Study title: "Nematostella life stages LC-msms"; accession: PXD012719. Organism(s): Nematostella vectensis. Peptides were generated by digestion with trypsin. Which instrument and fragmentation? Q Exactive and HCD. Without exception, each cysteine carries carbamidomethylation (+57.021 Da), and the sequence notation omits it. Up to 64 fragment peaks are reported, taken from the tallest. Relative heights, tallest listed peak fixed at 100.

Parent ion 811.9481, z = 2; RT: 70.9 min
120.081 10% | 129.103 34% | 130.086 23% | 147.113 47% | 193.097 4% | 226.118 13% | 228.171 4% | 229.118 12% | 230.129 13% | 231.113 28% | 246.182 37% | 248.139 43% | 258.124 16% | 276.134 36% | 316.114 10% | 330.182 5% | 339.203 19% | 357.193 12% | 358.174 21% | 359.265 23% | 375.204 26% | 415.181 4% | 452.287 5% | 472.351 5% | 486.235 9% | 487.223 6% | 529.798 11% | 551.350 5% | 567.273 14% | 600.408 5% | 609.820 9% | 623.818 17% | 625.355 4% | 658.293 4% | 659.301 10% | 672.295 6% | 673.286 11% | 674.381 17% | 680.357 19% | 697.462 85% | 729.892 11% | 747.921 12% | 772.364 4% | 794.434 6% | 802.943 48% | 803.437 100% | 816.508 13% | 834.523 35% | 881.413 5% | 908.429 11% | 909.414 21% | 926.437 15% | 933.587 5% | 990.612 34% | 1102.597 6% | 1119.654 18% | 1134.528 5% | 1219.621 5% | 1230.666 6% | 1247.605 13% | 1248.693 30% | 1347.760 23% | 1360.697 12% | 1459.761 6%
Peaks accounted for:
y1 +K: 147.113
y2 +V: 246.182
y3 +I: 359.265
y4 +I: 472.351
y5 +Q: 600.408
y6 +P: 697.462
y7 +H: 834.523
y8 +V: 933.587
y9 +G: 990.612
y10 +E: 1119.654
y11 +E: 1248.693
y12 +V: 1347.760
y12 2+: 674.381
y13 2+ +F: 747.921
b2 +QF: 276.134
b3 +V: 375.204
b8: 926.437
y1-H2O: 129.103
y1-NH3: 130.086
y2-H2O: 228.171
b2-H2O: 258.124
b3-H2O: 357.193
b3-NH3: 358.174
b4-H2O: 486.235
b4-NH3: 487.223
b6-H2O: 672.295
b6-NH3: 673.286
b8-H2O: 908.429
b8-NH3: 909.414
b10-NH3: 1134.528
b10-H2O 2+: 567.273
b11-NH3: 1247.605
b11-H2O 2+: 623.818
b12-NH3: 1360.697
b12-H2O 2+: 680.357
b13-NH3: 1459.761
b13-H2O 2+: 729.892
a2: 248.139
precursor-H2O 2+: 802.943
precursor-NH3 2+: 803.437
int. PQ: 226.118
int. VE: 229.118
int. EEG: 316.114
int. PQI: 339.203
int. VEEG: 415.181
int. PQII: 452.287
imm(F): 120.081
First choice: QFVEEGVHPQIIVK
Posterior probability: 99%
Modified residues: none | Formula: C75H119N19O21 | Theoretical neutral mass: 1621.8828 Da | Intensity explained: 88% | Cleavages seen: 13 of 13 | Neutral mass: 1621.882 Da